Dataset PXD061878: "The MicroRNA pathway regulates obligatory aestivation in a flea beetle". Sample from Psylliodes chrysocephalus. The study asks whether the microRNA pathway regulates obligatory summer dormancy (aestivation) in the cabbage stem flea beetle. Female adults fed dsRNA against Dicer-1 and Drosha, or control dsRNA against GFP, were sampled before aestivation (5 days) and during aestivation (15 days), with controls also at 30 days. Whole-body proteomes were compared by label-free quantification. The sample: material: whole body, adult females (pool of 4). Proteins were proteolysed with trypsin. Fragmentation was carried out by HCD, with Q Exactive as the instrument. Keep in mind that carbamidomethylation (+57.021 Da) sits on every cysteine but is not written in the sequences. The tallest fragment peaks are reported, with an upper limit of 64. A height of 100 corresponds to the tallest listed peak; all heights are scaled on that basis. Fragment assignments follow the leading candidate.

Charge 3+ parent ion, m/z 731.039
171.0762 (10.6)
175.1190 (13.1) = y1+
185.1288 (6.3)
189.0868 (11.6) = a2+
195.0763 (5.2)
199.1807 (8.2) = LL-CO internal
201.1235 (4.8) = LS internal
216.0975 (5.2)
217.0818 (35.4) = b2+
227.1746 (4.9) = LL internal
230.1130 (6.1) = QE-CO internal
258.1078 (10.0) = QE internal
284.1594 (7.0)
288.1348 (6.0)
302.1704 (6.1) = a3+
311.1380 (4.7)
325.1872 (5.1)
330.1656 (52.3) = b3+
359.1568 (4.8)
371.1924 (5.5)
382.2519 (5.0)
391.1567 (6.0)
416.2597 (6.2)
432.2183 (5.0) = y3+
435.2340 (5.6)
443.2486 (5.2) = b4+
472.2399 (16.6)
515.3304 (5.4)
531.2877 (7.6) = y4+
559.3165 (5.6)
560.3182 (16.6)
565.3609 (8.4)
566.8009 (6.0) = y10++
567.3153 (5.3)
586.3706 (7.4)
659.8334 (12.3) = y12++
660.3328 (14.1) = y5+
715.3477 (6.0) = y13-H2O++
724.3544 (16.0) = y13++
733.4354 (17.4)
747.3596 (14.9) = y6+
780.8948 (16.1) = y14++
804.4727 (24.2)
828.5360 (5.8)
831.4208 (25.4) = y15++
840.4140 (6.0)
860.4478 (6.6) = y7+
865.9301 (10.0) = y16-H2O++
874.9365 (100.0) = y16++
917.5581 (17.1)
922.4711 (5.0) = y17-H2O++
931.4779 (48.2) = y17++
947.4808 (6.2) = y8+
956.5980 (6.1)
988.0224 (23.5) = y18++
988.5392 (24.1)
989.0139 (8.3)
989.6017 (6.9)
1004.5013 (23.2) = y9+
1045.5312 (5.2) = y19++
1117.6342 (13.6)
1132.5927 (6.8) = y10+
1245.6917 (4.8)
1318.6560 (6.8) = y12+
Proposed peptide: TDLLSTLEGEKGSLSEVQER 0.99
Modified residues: none
Formula: C91H155N25O37
Calculated monoisotopic mass: 2190.1016 Da
Bonds covered: 17 of 19
Source protein: Myosin heavy chain, muscle (PSYICH_LOCUS1747, A0A9P0CBR1)
Measured neutral mass: 2190.095 Da
Probable second peptide in the scan: NTQEALAFAVLQR [z=2] - b2+ 216.0975, y3+ 416.2597, y4+ 515.3304, y5+ 586.3706, y6+ 733.4354, y7+ 804.4727, y8+ 917.5581, y10+ 1117.6342, y11+ 1245.6917